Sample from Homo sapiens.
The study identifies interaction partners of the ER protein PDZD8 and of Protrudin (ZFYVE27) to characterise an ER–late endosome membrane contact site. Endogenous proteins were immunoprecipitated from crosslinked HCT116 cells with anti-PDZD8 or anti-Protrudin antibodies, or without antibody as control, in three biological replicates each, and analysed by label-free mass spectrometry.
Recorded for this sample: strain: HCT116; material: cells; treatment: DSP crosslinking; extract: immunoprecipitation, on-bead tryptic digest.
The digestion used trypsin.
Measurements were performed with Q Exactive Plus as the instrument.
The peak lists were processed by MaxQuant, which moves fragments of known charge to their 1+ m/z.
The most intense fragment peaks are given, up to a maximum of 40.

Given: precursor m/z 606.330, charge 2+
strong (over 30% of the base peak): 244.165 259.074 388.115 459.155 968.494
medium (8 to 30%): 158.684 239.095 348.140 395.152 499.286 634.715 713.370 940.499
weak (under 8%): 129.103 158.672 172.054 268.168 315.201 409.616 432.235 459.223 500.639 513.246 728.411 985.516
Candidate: RQFPPSPSAPK (90%)
PTMs: none
Calculated mass: 1210.6459 Da
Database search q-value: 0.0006
Source protein: Peroxisomal membrane protein PEX14 (PEX14, O75381)
Position in protein: 227-237
Protein's organism: Homo sapiens
Peak identities: y(1)-H2O 129.10, y(2) 244.17, y(3) 315.20, b(3) 432.24, y(5) 499.29, b(6) 713.37, a(9) 940.50, b(9) 968.49